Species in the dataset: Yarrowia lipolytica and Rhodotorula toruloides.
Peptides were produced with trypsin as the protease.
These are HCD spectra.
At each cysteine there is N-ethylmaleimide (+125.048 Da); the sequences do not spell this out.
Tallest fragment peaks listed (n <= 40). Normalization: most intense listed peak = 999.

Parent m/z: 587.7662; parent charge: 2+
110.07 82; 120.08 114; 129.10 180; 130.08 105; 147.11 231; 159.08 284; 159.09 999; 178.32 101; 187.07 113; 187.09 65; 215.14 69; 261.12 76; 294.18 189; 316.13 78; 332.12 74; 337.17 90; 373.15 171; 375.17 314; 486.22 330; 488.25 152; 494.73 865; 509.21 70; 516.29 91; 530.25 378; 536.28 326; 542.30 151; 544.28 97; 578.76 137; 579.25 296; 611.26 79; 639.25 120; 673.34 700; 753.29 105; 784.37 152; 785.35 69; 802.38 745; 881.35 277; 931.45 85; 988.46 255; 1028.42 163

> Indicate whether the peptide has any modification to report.
No, there is none to report.

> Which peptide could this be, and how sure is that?
1. DAWEHNQFK, confident, 99%

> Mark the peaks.
110.07 [immonium H], 120.08 [immonium F], 129.10 [y1-H2O], 130.08 [y1-NH3], 147.11 [y1], 159.08 [a2], 159.09 [immonium W], 187.07 [b2], 294.18 [y2], 316.13 [WE internal], 337.17 [y5 2+], 373.15 [b3], 486.22 [y7-NH3 2+], 494.73 [y7 2+], 509.21 [EHNQ internal], 530.25 [y8 2+], 536.28 [y4], 578.76 [precursor-H2O 2+], 579.25 [precursor-NH3 2+], 611.26 [a5], 639.25 [b5], 673.34 [y5], 753.29 [b6], 784.37 [y6-H2O], 785.35 [y6-NH3], 802.38 [y6], 881.35 [b7], 988.46 [y7], 1028.42 [b8]